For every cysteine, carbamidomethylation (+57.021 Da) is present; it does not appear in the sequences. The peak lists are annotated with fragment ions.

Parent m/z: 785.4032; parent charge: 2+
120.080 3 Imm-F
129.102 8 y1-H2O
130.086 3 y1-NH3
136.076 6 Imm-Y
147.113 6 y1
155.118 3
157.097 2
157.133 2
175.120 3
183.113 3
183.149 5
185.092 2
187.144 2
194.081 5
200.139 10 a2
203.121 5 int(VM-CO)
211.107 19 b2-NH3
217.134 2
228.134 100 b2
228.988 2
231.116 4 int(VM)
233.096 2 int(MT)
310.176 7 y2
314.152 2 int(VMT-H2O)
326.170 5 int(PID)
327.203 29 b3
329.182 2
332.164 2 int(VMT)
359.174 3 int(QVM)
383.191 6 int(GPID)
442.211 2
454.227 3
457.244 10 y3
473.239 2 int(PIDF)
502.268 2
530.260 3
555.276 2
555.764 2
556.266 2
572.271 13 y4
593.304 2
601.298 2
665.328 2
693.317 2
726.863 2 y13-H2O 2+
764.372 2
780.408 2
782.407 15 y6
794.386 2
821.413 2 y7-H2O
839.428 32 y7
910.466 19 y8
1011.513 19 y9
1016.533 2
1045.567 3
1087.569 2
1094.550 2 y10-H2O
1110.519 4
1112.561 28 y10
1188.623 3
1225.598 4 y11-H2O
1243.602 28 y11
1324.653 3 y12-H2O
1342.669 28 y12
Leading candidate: VQVMTTAGPIDFYK, very strong
Elemental formula: C72H112N16O21S; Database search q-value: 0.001; Precursor neutral mass: 1568.792 Da; Specificity: one end was not made by the enzyme; Stretches of unproven order: V1-Q2, P9-I10

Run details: Conditions of this sample: organism: Metallosphaera javensis; material: whole cells; treatment: none (host monoculture). The protein sample was treated with trypsin for digestion. Fragmentation by HCD; spectra measured on Orbitrap Exploris 480.